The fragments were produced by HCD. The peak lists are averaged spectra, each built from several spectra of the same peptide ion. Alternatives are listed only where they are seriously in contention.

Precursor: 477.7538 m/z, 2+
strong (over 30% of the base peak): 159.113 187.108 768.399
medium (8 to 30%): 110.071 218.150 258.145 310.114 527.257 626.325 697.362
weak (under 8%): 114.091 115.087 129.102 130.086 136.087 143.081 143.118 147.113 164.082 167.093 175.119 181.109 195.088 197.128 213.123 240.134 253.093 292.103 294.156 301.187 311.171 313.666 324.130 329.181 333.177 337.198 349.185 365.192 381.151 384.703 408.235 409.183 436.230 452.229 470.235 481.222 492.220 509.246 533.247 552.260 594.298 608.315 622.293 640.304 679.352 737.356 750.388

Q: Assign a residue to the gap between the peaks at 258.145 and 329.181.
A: Gap of 71.036 observed, consistent with residue mass 71.037 for alanine (A).

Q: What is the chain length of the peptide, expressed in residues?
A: Residues: 10.

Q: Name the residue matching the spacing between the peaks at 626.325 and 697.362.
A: The gap amounts to 71.037; the matching residue is alanine (A) at residue mass 71.037.

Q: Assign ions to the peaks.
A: 147.113 (y1 +K), 218.150 (y2 +A), 333.177 (y3 +D), 470.235 (y4 +H), 527.257 (y5 +G), 626.325 (y6 +V), 313.666 (y6 2+), 697.362 (y7 +A), 349.185 (y7 2+), 768.399 (y8 +A), 384.703 (y8 2+), 187.108 (b2 +SV), 258.145 (b3 +A), 329.181 (b4 +A), 737.356 (b8), 129.102 (y1-H2O), 130.086 (y1-NH3), 452.229 (y4-H2O), 509.246 (y5-H2O), 608.315 (y6-H2O), 679.352 (y7-H2O), 750.388 (y8-H2O), 240.134 (b3-H2O), 311.171 (b4-H2O), 159.113 (a2), 301.187 (a4), 115.087 (internal AA-CO), 143.081 (internal AA), 167.093 (internal GH-CO), 195.088 (internal GH), 253.093 (internal HD), 294.156 (internal VGH), 310.114 (internal GHD), 324.130 (internal HDA), 365.192 (internal AVGH), 381.151 (internal GHDA), 409.183 (internal VGHD), 110.071 (immonium H)

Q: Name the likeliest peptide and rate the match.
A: SVAAVGHDAK [confident]

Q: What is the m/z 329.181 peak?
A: The ion b4 accounts for m/z 329.181: the first 4 residues (SVAA), charge 1+.

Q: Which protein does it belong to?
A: Cell shape-determining protein MreB (mreB, P0A9X4), residues 51 to 60.

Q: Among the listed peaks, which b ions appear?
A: b2, b3, b4 and b8.